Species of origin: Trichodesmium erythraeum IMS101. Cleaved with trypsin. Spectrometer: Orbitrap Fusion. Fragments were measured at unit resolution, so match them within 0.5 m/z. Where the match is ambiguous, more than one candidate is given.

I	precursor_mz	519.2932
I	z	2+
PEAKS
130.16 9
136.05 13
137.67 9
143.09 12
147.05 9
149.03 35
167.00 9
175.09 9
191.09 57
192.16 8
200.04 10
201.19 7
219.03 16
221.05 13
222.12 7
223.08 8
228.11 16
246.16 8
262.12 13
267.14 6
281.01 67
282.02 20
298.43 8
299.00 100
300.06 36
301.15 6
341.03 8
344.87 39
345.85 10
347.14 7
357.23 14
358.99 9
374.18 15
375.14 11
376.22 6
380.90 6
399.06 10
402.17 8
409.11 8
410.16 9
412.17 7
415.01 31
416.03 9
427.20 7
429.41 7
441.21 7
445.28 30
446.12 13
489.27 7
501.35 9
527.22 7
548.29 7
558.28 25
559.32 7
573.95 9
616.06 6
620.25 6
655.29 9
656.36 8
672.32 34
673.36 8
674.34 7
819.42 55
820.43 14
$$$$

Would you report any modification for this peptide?
Modifications to report: none.

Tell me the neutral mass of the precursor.
Applying (m/z − 1.00728) × 2 yields 1036.572 Da.

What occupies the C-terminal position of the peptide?
K = lysine.

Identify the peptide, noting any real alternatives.
AFFNLAQVK [confident, 99%]

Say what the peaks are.
147.05 = y1, 191.09 = a2, 219.03 = b2, 223.08 = y4++, 228.11 = y2-H2O, 246.16 = y2, 357.23 = y3-NH3, 374.18 = y3, 410.16 = y7++, 427.20 = y4-H2O, 445.28 = y4, 558.28 = y5, 559.32 = y5 isotope, 655.29 = y6-NH3, 672.32 = y6, 673.36 = y6 isotope, 819.42 = y7, 820.43 = y7 isotope